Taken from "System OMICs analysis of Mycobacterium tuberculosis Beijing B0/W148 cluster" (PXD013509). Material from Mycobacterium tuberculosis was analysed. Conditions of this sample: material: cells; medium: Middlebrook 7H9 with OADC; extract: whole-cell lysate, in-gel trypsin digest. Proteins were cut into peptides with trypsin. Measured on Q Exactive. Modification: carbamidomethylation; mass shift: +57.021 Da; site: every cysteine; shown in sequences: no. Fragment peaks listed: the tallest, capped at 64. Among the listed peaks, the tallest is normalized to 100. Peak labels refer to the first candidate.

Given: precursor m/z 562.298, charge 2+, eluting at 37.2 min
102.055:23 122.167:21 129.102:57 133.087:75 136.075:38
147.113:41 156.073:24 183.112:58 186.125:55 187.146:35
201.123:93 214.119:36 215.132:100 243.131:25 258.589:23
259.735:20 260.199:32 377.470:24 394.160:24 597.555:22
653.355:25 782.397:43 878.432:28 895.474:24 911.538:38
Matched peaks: 102.055 -> a1, 129.102 -> y1-H2O, 136.075 -> imm. Y, 147.113 -> y1, 201.123 -> a2, 260.199 -> y2, 394.160 -> internal TEY, 653.355 -> y5, 782.397 -> y6, 895.474 -> y7
Assignment: EVLETEYLK (99%)
Modified residues: none
Chemical formula: C51H82N10O18
Calculated monoisotopic mass: 1122.5809 Da
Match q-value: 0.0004
From protein: Sulfite reductase [ferredoxin] (sir, P9WJ03)
Measured neutral mass: 1122.581 Da